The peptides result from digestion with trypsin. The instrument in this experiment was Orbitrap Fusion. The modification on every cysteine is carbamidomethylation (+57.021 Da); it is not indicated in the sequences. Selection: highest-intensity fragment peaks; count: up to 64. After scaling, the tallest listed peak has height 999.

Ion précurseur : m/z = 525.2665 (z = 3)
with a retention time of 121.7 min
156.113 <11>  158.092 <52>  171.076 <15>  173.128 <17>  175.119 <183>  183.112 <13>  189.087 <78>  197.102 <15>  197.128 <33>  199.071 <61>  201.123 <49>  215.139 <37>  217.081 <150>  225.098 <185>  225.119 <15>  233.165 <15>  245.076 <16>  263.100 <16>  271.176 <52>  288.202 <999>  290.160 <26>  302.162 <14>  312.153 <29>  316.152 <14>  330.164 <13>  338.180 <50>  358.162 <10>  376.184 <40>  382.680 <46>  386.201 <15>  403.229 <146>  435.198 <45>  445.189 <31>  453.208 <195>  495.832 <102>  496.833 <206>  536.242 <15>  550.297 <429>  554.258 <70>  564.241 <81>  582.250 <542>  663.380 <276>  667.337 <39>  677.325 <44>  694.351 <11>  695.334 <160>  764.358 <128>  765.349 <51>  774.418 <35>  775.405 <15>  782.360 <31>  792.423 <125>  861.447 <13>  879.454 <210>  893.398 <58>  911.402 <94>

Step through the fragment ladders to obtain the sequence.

The precursor, m/z 525.2665 with charge state 3+, has neutral mass 1572.778 Da.

y series | from C-terminus | start H2O + H+ (19.018):
y1 175.119: +156.101 = R
y2 288.202: +113.083 = L/I
y3 403.229: +115.027 = D
y4 550.297: +147.068 = F
y5 663.380: +113.083 = L/I
y6 792.423: +129.043 = E
y7 879.454: +87.031 = S
From the end of the y ladder to the whole peptide (MH+): 694.33 = a gap, not read here

b ions, from the N-terminus, starting at a proton (1.007):
b2 225.098: +224.091 = tentatively H + S, order unknown
b3 338.180: +113.082 = L/I
b4 453.208: +115.028 = D
b5 582.250: +129.042 = E
b6 695.334: +113.084 = L/I
b7 782.360: +87.026 = S
b8 911.402: +129.042 = E

These singly charged ions give only part of the sequence: {224.091}LDELSELFDLR. Read L as L or I.

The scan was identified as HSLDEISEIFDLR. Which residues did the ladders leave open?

224.091 Da is HS, whose residues add up to 224.091.
Whole peptide: calculated 1572.778 Da, measured 1572.778.

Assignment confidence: confident
Fragment ions:
y1+ +R	175.119
y2+ +L	288.202
y3+ +D	403.229
y4+ +F	550.297
y5+ +I	663.380
y6+ +E	792.423
y7+ +S	879.454
b2+ +HS	225.098
b3+ +L	338.180
b4+ +D	453.208
b5+ +E	582.250
b6+ +I	695.334
b7+ +S	782.360
b8+ +E	911.402
y1-NH3+	158.092
y2-NH3+	271.176
y3-NH3+	386.201
y6-H2O+	774.418
y7-H2O+	861.447
b4-H2O+	435.198
b5-H2O+	564.241
b6-H2O+	677.325
b7-H2O+	764.358
b7-H2O++	382.680
b8-H2O+	893.398
a2+	197.102
a5+	554.258
a6+	667.337
int(SL-CO)	173.128
int(SL-H2O)	183.112
int(SE-CO)	189.087
int(SE-H2O)	199.071
int(SL)	201.123
int(SE)	217.081
int(DE)	245.076
int(FD)	263.100
int(EIS-H2O)	312.153
int(SLD)	316.152
int(EIS)	330.164
int(LDE)	358.162
int(IFD)	376.184
int(SLDE)	445.189